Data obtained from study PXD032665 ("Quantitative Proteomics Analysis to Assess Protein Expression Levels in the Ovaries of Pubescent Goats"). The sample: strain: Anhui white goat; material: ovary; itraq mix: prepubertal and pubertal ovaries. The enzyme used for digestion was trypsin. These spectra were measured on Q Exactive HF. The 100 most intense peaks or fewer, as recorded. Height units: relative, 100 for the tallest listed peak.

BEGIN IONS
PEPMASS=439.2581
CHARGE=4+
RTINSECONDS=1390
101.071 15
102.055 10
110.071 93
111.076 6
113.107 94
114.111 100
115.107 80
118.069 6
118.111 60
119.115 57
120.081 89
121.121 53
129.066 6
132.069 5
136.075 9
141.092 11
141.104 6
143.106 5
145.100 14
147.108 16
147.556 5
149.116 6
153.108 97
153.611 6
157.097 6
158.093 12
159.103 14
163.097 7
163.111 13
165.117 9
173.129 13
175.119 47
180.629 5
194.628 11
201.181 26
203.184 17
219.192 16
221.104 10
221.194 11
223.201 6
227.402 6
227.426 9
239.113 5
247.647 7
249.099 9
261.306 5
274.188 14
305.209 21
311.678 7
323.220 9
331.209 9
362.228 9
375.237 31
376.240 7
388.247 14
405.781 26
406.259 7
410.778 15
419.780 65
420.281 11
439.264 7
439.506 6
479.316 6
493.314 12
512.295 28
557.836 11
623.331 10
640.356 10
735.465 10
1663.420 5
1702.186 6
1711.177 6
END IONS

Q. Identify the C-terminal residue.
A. R (arginine).

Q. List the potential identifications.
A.
* (+304.21)-TK(+304.21)FEQHTVR | high

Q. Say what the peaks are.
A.
175.119 → y1+
274.188 → y2+
375.237 → y3+
512.295 → y4+
640.356 → y5+
406.259 → b1+
419.780 → b2++
493.314 → b3++
557.836 → b4++
158.093 → y1-NH3+
247.647 → y4-H2O++
623.331 → y5-NH3+
311.678 → y5-H2O++
410.778 → b2-H2O++
221.104 → internal HT-H2O
239.113 → internal HT
101.071 → imm Q
102.055 → imm E
110.071 → imm H
113.107 → reporter
114.111 → reporter
115.107 → reporter
118.111 → reporter
119.115 → reporter
121.121 → reporter
111.076 → imm H isotope
376.240 → y3+ isotope
420.281 → b2++ isotope

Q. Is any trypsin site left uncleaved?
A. 1 found, after K2.